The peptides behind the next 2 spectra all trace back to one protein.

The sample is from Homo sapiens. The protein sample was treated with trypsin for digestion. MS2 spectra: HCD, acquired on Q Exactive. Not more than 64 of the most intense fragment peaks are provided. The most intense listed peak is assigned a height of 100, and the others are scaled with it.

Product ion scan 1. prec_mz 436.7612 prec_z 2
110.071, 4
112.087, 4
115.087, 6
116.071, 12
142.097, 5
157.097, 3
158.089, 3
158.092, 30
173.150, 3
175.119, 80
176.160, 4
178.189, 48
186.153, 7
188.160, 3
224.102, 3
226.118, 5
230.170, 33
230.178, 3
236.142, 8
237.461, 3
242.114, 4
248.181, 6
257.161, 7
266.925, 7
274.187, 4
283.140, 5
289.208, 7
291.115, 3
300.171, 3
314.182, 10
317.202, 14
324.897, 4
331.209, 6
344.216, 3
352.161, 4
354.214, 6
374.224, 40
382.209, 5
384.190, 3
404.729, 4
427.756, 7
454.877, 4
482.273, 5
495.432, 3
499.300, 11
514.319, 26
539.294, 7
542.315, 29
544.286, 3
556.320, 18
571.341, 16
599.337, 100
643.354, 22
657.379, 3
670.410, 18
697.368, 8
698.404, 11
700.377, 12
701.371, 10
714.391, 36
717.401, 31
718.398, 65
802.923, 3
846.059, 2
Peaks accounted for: 599.337 (b_5), 175.119 (y_1), 374.224 (b_2), 230.170 (intact tag), 158.092 (y_1-NH3), 542.315 (b_4), 514.319 (a_4), 556.320 (y_6), 670.410 (a_6), 571.341 (a_5), 317.202 (b_1), 499.300 (y_5), 698.404 (b_6), 314.182 (y_3-NH3), 539.294 (y_6-NH3), 289.208 (a_1), 427.756 (precursor-H2O(2+)), 257.161 (y_2-NH3), 331.209 (y_3), 226.118 (internal-GPA), 283.140 (internal-GPAG), 482.273 (y_5-NH3), 112.087 (imm. R-NH3), 274.187 (y_2), 157.097 (internal-GV)
Top hit: [+229.1629]-SGPAGVR (prob. 0.95)

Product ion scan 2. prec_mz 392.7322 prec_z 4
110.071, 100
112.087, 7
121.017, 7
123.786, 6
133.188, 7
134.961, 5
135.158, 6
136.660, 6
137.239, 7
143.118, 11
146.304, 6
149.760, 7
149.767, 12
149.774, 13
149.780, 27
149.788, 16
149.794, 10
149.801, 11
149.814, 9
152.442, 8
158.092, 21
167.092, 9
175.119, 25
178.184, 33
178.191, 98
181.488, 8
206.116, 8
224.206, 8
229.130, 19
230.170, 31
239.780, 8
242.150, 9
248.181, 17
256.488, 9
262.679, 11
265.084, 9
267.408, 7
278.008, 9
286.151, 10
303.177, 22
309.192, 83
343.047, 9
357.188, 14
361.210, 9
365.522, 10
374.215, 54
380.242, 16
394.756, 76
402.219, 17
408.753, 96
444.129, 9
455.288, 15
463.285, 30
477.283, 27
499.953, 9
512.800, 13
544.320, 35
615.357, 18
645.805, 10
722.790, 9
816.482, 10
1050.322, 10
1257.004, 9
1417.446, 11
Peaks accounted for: 110.071 (imm. H), 408.753 (b_4(2+)), 374.215 (y_4), 544.320 (y_6), 230.170 (intact tag), 477.283 (b_5(2+)), 175.119 (y_1), 303.177 (y_3), 158.092 (y_1-NH3), 229.130 (y_2-NH3), 615.357 (y_7), 402.219 (b_2), 380.242 (b_3(2+)), 357.188 (y_4-NH3), 512.800 (b_6(2+)), 286.151 (y_3-NH3), 361.210 (b_7(3+)), 242.150 (internal-AGL), 112.087 (imm. R-NH3)
Top hit: [+229.1629]-GDK[+229.1629]GHAGLAGAR (prob. 0.99)

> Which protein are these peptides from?
Collagen alpha-2(I) chain (COL1A2, P08123).

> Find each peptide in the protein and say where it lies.
SGPAGVR (426-432), GDKGHAGLAGAR (508-519).

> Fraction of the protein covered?
19 of the 1366 residues, or 1%.